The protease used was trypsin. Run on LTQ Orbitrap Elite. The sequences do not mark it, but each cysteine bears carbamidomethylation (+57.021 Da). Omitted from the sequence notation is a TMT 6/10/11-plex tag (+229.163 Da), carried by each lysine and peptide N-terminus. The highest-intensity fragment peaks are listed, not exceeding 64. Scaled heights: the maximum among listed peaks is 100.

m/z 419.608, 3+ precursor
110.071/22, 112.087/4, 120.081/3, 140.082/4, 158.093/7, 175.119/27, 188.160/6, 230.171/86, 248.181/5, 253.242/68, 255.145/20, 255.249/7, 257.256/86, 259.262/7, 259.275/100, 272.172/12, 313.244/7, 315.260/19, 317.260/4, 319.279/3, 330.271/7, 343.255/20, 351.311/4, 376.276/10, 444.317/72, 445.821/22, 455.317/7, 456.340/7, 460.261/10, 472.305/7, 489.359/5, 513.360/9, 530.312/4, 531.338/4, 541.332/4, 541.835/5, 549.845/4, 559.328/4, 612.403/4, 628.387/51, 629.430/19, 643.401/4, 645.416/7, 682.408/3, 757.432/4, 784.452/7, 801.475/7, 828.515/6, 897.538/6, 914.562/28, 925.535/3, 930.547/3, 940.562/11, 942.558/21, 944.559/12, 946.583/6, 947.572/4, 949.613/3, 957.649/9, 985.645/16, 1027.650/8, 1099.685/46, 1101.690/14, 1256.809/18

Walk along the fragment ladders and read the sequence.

With a charge of 3+, the precursor at m/z 419.608 amounts to 1255.802 Da as a neutral molecule.

Start at 19.018 (water plus a proton) and follow the y series from the C-terminus:
y1 175.119: +156.101 = R
y2 272.172: +97.053 = P
y3 629.430: +357.258 = K(+229.16)
y5 801.475: +172.045 = possibly D + G (order not shown)
y6 914.562: +113.087 = L/I
Step from the last y ion to MH+: 342.25 = L/I with the terminal +229.16

Series: b; read from: N-terminus; start: a proton (1.007):
b1 343.255: +342.248 = L/I with the terminal +229.16
b2 456.340: +113.085 = L/I
b3 513.360: +57.020 = G
b4 628.387: +115.027 = D
b5 985.645: +357.258 = K(+229.16)
Mass difference, last b ion to MH+ minus H2O: 253.15 = possibly P + R (order not shown)

Assigned peptide ILGDKPR, theoretical mass 1255.802 Da. The mass differences alone cannot distinguish L from I.

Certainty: almost certain
Fragment annotation:
ion	m/z
tag ion	230.171
b4	628.387
y6	914.562
y1	175.119
b1	343.255
y2-NH3	255.145
y3	629.430
a1	315.260
precursor	1256.809
b5	985.645
y2	272.172
a5	957.649
b3	513.360
y5	801.475
b2	456.340
y1-NH3	158.093
y5-NH3	784.452
y6-NH3	897.538
y3-NH3	612.403
Imm-R-NH3	112.087
int. GDK	530.312
int. LGDK	643.401